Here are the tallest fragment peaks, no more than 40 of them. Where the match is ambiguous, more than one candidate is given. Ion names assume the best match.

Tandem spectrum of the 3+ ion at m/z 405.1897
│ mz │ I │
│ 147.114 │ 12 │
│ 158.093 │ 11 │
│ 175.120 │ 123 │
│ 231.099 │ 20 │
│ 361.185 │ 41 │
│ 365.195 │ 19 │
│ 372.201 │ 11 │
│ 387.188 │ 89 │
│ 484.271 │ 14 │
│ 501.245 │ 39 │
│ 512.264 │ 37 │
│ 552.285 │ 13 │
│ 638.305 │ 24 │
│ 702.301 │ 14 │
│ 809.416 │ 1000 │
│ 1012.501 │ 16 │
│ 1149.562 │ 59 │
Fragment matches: 175.120 y1, 702.301 y5, 365.195 b4, 512.264 b5, 158.093 y1-NH3, 372.201 y3-CH4SO, 638.305 y5-CH4SO, 501.245 y8-H2O++, 1012.501 y9-CH4SO
Best hit: HGGLFHENM(+15.99)R, fairly high
Elemental formula: C51H76N18O15S; Theoretical neutral mass: 1212.5458 Da; Precursor error: +1.2 ppm; Matched intensity: 19%; Backbone bonds with an ion: 3 of 9; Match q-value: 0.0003; Protein match: Complement factor H-related protein 3 (CFHR3, Q02985); Position in protein: 30-39; Neutral mass: 1212.547 Da

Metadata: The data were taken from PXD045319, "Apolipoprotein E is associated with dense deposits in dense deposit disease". Sample organism: Homo sapiens. FFPE kidney sections; glomeruli laser-microdissected, heat-extracted in Tris/zwittergent, reduced (TCEP), alkylated, trypsin/LysC digested; nanoLC C18 80-min gradient, DDA on Orbitrap Exploris 480 or Q Exactive HF. Experimental condition: material: laser-microdissected glomeruli (FFPE kidney biopsy); clinical group: C3 glomerulonephritis. The protease used was trypsin.